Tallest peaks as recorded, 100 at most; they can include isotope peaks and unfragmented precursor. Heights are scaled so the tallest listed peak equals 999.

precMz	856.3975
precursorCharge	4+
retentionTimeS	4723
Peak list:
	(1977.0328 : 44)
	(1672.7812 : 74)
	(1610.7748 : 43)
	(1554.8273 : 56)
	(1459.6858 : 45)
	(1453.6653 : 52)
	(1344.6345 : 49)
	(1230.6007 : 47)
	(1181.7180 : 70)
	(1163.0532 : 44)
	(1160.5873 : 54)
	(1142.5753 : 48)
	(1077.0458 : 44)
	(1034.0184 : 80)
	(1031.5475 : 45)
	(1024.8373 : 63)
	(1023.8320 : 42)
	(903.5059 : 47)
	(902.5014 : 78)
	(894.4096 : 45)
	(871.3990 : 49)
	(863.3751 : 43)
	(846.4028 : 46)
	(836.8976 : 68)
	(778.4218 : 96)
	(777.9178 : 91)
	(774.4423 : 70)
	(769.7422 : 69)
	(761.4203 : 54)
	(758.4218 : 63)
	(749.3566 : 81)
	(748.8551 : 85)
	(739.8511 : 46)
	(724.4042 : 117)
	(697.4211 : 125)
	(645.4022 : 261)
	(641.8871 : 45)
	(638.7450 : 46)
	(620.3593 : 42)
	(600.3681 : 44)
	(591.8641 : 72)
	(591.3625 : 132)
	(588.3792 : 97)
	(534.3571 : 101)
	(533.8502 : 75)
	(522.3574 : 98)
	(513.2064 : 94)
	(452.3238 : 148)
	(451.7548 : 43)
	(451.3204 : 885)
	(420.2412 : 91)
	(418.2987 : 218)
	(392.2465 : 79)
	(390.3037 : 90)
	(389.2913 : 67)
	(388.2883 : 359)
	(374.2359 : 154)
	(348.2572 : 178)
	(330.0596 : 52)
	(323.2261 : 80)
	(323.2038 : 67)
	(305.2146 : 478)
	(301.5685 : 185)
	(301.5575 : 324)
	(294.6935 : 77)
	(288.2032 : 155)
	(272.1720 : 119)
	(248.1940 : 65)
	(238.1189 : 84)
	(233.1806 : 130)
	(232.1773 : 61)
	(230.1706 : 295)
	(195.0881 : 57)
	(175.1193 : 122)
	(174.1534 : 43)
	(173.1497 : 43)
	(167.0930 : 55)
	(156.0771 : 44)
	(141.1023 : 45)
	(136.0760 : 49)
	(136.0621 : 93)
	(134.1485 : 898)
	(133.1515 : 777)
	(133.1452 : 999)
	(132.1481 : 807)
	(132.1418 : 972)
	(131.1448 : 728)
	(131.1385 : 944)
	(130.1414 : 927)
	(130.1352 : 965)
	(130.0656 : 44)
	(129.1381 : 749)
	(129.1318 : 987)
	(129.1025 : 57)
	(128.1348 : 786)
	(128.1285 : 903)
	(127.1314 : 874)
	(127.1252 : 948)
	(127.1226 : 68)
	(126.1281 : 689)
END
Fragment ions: 451.3204 y1+ +K(+304.21); 588.3792 y2+ +H; 294.6935 y2++; 645.4022 y3+ +G; 323.2038 y3++; 774.4423 y4+ +E; 902.5014 y6+ +GA; 451.7548 y6++; 1031.5475 y7+ +E; 1160.5873 y8+ +E; 418.2987 b1+ +(+304.21)-L; 1142.5753 y8-H2O+; 1344.6345 y10-H3PO4+; 1672.7812 y13-H3PO4+; 836.8976 y13-H3PO4++; 894.4096 y14-H3PO4++; 533.8502 b4-H3PO4++; 1181.7180 b5-H3PO4+; 591.3625 b5-H3PO4++; 1554.8273 b8-H3PO4+; 777.9178 b8-H3PO4++; 390.3037 a1+; 305.2146 tag ion; 126.1281 tag reporter; 127.1226 tag reporter; 127.1252 tag reporter; 127.1314 tag reporter; 128.1285 tag reporter; 128.1348 tag reporter; 129.1318 tag reporter; 129.1381 tag reporter; 130.1352 tag reporter; 130.1414 tag reporter; 131.1385 tag reporter; 131.1448 tag reporter; 132.1418 tag reporter; 132.1481 tag reporter; 133.1452 tag reporter; 133.1515 tag reporter; 134.1485 tag reporter; 452.3238 y1+ 13C; 534.3571 b4-H3PO4++ 13C; 591.8641 b5-H3PO4++ 13C; 778.4218 b8-H3PO4++ 13C; 903.5059 y6+ 13C
ID: (+304.21)-LK(+304.21)FS(+79.97)DEEDGRDS(+79.97)DEEGAEGHK(+304.21) - 0.99
Modifications: a TMTpro tag on the N-terminus, a TMTpro tag on K2, phosphorylation on S4, phosphorylation on S12 and a TMTpro tag on K21
Formula: C119[13C]21H221N31[15N]6O57P2
Precursor mass error: +2.2 ppm
Taxon: Mus musculus
Observed mass: 3421.561 Da
Order taken from the database: K2-D13, G16-A17

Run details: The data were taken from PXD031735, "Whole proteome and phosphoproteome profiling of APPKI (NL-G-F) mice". Species: Mus musculus. Brain proteome and phosphoproteome of APP knock-in (NL-G-F) mice were profiled with TMT labelling and compared with wild type controls to understand molecular changes in amyloid pathology. Conditions of this sample: material: brain. The protease used was trypsin. Mass spectrometer: Q Exactive HF. Fragmentation method: HCD.